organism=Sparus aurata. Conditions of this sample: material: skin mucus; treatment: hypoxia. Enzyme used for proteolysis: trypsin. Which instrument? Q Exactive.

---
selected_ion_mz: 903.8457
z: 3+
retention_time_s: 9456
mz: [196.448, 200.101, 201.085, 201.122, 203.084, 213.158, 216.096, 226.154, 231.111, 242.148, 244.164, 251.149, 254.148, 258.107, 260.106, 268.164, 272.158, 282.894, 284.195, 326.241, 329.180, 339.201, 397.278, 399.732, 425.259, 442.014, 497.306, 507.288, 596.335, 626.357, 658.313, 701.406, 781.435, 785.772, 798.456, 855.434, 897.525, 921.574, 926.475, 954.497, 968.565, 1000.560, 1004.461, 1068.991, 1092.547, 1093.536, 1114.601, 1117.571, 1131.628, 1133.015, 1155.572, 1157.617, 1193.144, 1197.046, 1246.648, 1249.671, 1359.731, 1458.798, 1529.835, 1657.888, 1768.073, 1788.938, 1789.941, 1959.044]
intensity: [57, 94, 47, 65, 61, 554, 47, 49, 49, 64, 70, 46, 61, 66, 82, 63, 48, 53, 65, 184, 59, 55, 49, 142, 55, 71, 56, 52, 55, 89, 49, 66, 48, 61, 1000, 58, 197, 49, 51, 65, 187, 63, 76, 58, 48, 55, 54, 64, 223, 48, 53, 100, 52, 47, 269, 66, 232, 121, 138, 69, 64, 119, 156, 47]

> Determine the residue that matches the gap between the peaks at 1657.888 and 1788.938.
The separation is 131.050, consistent with methionine (M) at residue mass 131.040.

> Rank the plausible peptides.
LVLASGPIGIMQAVLDYAVPYLHIR - 99%

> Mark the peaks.
200.101 QA internal | 213.158 b2+ | 216.096 ASG internal | 251.149 LH internal | 254.148 LAS-H2O internal | 260.106 MQ internal | 268.164 GPI internal | 272.158 LAS internal | 284.195 VLA internal | 326.241 b3+ | 329.180 LASG internal | 397.278 b4+ | 399.732 y6++ | 425.259 y3+ | 701.406 y5+ | 781.435 y6-NH3+ | 798.456 y6+ | 897.525 y7+ | 921.574 b10+ | 968.565 y8+ | 1114.601 y9-NH3+ | 1131.628 y9+ | 1246.648 y10+ | 1359.731 y11+ | 1458.798 y12+ | 1529.835 y13+ | 1657.888 y14+ | 1788.938 y15+ | 1789.941 y15+ M+1 | 1959.044 y17+

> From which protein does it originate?
Isovaleryl-CoA dehydrogenase, mitochondrial (IVD, A0A671YL62), residues 279 to 303.

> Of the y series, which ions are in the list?
y3, y5, y6, y7, y8, y9, y10, y11, y12, y13, y14, y15 and y17.

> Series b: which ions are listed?
b2, b3, b4 and b10.